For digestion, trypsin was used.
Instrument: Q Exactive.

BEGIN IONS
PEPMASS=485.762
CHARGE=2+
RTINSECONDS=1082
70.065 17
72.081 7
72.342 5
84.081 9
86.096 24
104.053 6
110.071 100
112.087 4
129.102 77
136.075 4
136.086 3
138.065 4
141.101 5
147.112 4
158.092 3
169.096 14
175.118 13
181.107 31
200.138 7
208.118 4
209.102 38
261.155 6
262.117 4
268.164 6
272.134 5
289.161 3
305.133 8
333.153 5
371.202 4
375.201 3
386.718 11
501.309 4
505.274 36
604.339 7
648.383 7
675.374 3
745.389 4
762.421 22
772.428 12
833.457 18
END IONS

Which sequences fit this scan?
HANFIVNR - 0.99

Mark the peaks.
72.081 is Imm-V, 86.096 is Imm-L/I, 110.071 is Imm-H, 112.087 is Imm-R-NH3, 158.092 is y(1)-NH3+, 175.118 is y(1)+, 181.107 is a(2)+, 209.102 is b(2)+, 262.117 is int(NF), 272.134 is y(2)-NH3+, 289.161 is y(2)+, 305.133 is b(3)-H2O+, 333.153 is int(ANF), 371.202 is y(3)-NH3+, 375.201 is int(NFI), 501.309 is y(4)+, 648.383 is y(5)+, 745.389 is y(6)-NH3+, 762.421 is y(6)+, 833.457 is y(7)+
Likely also present: AKPAVPFGGK (2+, m/z 486.28): 147.112 is y(1)+, 200.138 is b(2)+, 261.155 is y(3)+, 505.274 is y(5)+, 604.339 is y(6)+, 675.374 is y(7)+, 772.428 is y(8)+